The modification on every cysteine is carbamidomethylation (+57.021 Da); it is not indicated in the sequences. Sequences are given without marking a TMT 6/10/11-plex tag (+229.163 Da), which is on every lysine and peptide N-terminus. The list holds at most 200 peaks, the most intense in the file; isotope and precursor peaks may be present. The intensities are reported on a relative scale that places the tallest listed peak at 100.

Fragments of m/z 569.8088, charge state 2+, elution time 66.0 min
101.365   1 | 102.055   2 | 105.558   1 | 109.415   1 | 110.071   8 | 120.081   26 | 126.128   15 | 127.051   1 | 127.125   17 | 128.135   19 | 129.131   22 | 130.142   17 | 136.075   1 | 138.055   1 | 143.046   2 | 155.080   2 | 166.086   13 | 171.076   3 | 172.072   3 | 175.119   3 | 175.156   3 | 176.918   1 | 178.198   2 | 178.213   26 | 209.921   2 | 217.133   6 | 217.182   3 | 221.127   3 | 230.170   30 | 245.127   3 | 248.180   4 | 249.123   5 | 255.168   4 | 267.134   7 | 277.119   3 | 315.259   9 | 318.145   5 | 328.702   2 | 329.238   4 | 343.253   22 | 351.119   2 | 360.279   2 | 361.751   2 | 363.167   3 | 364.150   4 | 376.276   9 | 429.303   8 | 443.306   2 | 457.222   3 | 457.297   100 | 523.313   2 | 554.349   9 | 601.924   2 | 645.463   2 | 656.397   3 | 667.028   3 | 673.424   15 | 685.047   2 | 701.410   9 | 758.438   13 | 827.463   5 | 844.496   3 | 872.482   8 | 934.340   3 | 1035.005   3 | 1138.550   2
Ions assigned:
120.081,imm F
126.128,reporter ion
127.125,reporter ion
128.135,reporter ion
129.131,reporter ion
130.142,reporter ion
166.086,y1
172.072,internal-GN
217.133,internal-PF-28
230.170,tag ion
245.127,internal-PF
249.123,y2-18
267.134,y2
315.259,a1
343.253,b1
363.167,y3-18
364.150,y3-17
429.303,a2
457.297,b2
554.349,b3
758.438,b5
872.482,b6
Candidates, best first: {"LNPFGNTF": "99%"}
Mods: only the fixed ones; Mass error: +0.8 ppm; Explained intensity: 69%; Bond coverage: 6 of 7; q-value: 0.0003; Source protein: EH domain-containing protein 2 (Ehd2, Q8BH64); Location: 125-132; Organism: Mus musculus; Cleavage: one end was not made by the enzyme; Stretches of unproven order: F4-G5

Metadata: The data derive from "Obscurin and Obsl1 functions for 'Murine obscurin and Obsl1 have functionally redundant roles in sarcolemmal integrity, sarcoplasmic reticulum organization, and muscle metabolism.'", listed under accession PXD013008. In terms of species, the sample is from Mus musculus. Recorded for this sample: run type: fraction series; material: soleus muscle. Digestion of the proteins employed trypsin. Peptides were fragmented with HCD and the spectra were recorded on LTQ Orbitrap Elite.